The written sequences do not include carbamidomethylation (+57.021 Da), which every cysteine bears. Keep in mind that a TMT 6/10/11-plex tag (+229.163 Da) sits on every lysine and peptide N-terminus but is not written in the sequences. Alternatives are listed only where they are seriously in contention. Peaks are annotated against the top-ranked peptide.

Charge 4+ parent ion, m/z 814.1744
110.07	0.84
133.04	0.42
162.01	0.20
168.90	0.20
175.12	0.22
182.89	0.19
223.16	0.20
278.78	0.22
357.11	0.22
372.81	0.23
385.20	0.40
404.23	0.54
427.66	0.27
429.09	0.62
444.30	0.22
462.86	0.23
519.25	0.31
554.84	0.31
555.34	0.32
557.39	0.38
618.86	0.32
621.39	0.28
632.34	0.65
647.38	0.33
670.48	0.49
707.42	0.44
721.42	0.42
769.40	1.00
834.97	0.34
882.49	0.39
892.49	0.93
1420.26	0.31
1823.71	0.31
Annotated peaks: imm H at 110.07 | imm C(cam) at 133.04 | y1 at 175.12 | y6(2+) at 385.20 | y3 at 404.23 | b2 at 444.30 | y4 at 519.25 | b8(2+) at 554.84 | b8(2+) 13C at 555.34 | b3 at 557.39 | b9(2+) at 618.86 | y5 at 632.34 | b10(2+) at 647.38 | b4 at 670.48 | y6 at 769.40 | b13(2+) at 834.97 | y7 at 882.49 | b14(2+) at 892.49
Sequence: TLLIVSHDQGFLDDVCTDIIHLDTQR
Posterior probability: 0.99
Mods: only the fixed ones; Elemental formula: C139[13C]4H230N37[15N]O46S; Calculated mass: 3252.6652 Da; Share of listed intensity explained: 66%; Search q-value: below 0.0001; Precursor neutral mass: 3252.668 Da; Order taken from the database: T1-L2, V5-D8, F11-D13, V15-I19, T24-Q25

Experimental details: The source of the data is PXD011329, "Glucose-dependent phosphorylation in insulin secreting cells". The biological material was derived from Rattus norvegicus. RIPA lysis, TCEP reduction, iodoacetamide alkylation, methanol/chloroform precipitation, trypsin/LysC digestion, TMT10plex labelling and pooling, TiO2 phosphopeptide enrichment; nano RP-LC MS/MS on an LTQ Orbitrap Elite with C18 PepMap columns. Sample details: strain: INS-1E; material: cell lysate; medium: Krebs-Ringer bicarbonate HEPES buffer; multiplexed conditions: high glucose 16.7 mM and low glucose 2.5 mM at 5, 30 and 60 min. Digested with trypsin. Instrument for these spectra: LTQ Orbitrap Elite.